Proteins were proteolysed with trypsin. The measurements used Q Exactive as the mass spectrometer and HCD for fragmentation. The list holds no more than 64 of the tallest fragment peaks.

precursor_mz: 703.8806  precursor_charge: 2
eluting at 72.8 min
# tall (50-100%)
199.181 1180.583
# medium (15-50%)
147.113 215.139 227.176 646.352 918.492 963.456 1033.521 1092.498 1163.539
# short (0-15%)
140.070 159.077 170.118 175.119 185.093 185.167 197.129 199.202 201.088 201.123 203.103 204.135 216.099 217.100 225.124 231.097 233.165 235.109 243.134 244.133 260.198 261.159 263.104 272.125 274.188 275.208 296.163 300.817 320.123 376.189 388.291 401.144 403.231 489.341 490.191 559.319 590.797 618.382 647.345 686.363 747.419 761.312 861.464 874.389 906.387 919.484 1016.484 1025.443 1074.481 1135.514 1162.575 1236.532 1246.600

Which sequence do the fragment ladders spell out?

The precursor's neutral mass is 1405.747 Da, given m/z 703.8806 and charge 2+.

y ions, from the C-terminus, starting at water plus a proton (19.018):
y1 147.113: +128.095 = K
y2 275.208: +128.095 = K
y3 388.291: +113.083 = L/I
y4 489.341: +101.050 = T
y5 618.382: +129.041 = E
y6 747.419: +129.037 = E
y7 861.464: +114.045 = N
y8 918.492: +57.028 = G
y9 1033.521: +115.029 = D
y10 1180.583: +147.062 = F
The gap from the last y ion to the whole peptide (MH+) is 226.17, which corresponds to a mass that would fit L/I + L/I

What the steps support is <226.17>FDGNEETLKK; they leave the rest open. Any L could be I.

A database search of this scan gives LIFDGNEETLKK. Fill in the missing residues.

226.17 Da is LI, whose residues add up to 226.168.
Peptide mass: 1405.745 Da (calculated).

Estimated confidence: 99%
Interpreted peaks:
- 147.113: y1
- 197.129: internal TL-H2O
- 199.181: a2
- 203.103: internal ET-CO
- 215.139: internal TL
- 227.176: b2
- 231.097: internal ET
- 233.165: internal IF-CO
- 235.109: internal FD-CO
- 261.159: internal IF
- 263.104: internal FD
- 275.208: y2
- 320.123: internal FDG
- 376.189: internal IFD
- 388.291: y3
- 489.341: y4
- 590.797: y10²⁺
- 618.382: y5
- 647.345: y11²⁺
- 747.419: y6
- 861.464: y7
- 918.492: y8
- 1016.484: y9-NH3
- 1033.521: y9
- 1162.575: y10-H2O
- 1180.583: y10